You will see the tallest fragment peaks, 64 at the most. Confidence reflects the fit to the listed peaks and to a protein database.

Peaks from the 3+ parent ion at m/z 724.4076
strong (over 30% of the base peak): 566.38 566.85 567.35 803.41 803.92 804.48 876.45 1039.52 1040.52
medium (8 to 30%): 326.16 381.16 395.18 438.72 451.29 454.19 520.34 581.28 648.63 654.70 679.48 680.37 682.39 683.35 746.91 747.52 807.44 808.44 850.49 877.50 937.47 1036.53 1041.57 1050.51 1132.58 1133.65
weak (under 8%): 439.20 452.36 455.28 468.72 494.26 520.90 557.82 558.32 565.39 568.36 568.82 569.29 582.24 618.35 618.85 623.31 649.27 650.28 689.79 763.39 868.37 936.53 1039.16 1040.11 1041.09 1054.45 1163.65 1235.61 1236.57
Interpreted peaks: 451.29 [y1], 566.38 [y2], 679.48 [y3], 807.44 [y4], 936.53 [y5], 468.72 [y5++], 1132.58 [y7], 566.85 [y7++], 648.63 [y8++], 763.39 [b4], 438.72 [b5++], 1039.52 [b6], 520.34 [b6++], 568.82 [b7++], 1235.61 [b8], 618.35 [b8++], 683.35 [b9++], 746.91 [b10++], 803.92 [b11++], 557.82 [y7-H2O++], 876.45 [b5 or y12++], 452.36 [y1 isotope], 680.37 [y3 isotope], 1133.65 [y7 isotope], 1236.57 [b8 isotope]
Peptide call: (+304.21)-DTELLYPVEQLDK(+304.21) - confident
Molecular formula: C86[13C]14H161N17[15N]4O31
Backbone bonds with an ion: 9 of 12
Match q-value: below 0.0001
Residues the ladder does not order: D1-L4

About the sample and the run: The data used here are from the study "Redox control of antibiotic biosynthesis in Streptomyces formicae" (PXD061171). Organism(s): Streptomyces formicae. Conditions of this sample: material: whole-cell biomass; medium: SFM agar; time: 5 days growth. Digestion enzyme: trypsin. Instrument: Orbitrap Eclipse, CID. MS2 resolution: low (0.5 m/z tolerance).